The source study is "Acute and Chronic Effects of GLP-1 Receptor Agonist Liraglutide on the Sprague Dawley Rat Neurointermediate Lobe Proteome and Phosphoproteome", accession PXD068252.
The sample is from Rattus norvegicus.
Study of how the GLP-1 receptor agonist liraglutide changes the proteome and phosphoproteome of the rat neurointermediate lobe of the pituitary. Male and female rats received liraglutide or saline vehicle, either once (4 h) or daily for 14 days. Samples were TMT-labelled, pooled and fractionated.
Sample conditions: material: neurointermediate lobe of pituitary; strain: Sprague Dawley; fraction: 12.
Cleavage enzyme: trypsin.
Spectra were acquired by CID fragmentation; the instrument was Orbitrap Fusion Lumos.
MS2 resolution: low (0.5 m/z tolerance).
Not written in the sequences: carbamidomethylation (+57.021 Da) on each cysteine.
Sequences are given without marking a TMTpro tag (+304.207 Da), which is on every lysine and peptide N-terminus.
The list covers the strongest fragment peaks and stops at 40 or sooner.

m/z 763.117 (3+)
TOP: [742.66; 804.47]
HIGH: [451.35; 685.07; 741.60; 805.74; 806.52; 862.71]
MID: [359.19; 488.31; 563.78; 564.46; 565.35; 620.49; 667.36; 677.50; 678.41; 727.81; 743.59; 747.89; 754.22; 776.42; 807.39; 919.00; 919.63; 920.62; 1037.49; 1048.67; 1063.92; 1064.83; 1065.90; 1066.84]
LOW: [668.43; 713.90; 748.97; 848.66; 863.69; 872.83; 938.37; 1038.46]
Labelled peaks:
742.66,y_10²⁺
804.47,b_4
862.71,b_12²⁺
805.74,b_11²⁺
806.52,y_4
451.35,y_1
741.60,b_10²⁺
685.07,b_9²⁺ or y_9-H2O²⁺
564.46,y_2
919.63,y_5
919.00,b_13²⁺
677.50,y_3
620.49,b_8²⁺
776.42,a_4
667.36,b_3
807.39,y_4+i
565.35,y_2+i
1048.67,y_6
920.62,y_5+i
678.41,y_3+i
563.78,b_7²⁺
668.43,b_3+i
Candidate: SQFHPPQIEIELLK (near certain, 99%)
Modified residues: only the fixed ones | Formula: C94[13C]14H173N21[15N]4O28 | Calculated monoisotopic mass: 2286.3233 Da | Intensity explained: 77% | Backbone bonds with an ion: 9 of 13 | Cleavage: one end was not made by the enzyme | Order taken from the database: S1-F3, P5-Q7